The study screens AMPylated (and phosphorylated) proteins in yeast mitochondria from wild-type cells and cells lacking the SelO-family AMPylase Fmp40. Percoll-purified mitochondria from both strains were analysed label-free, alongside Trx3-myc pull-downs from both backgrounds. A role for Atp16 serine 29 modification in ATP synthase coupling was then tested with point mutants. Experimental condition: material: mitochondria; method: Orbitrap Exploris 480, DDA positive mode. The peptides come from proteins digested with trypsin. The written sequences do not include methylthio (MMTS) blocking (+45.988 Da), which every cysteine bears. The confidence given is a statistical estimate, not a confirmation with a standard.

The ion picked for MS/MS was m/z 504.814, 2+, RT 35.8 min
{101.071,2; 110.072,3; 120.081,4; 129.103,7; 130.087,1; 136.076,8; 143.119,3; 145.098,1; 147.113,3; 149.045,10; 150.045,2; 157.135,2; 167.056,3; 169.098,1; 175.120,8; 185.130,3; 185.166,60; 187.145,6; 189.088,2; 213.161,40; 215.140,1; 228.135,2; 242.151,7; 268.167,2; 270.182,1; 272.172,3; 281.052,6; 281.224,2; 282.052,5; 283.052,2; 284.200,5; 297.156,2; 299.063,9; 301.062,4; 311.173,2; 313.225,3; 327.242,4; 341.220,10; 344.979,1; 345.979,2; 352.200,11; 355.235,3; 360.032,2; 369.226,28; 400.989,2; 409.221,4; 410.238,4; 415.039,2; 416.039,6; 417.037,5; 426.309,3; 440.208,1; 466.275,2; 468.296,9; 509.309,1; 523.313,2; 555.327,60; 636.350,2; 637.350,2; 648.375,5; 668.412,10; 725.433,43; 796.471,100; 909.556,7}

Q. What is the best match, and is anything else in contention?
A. VLAGISVPPR 99%

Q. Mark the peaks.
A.
internal LA-28: 157.135
y_1: 175.120
internal LA: 185.130
a_2: 185.166
b_2: 213.161
internal LAG: 242.151
y_2: 272.172
b_3: 284.200
a_4: 313.225
b_4: 341.220
y_3-17: 352.200
internal LAGI: 355.235
y_3: 369.226
y_4: 468.296
y_5: 555.327
y_6: 668.412
y_7: 725.433
y_8: 796.471
y_9: 909.556

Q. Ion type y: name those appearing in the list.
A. y1, y2, y3, y4, y5, y6, y7, y8 and y9.

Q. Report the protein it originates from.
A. Threonine dehydratase, mitochondrial (ILV1, P00927), residues 536 to 545.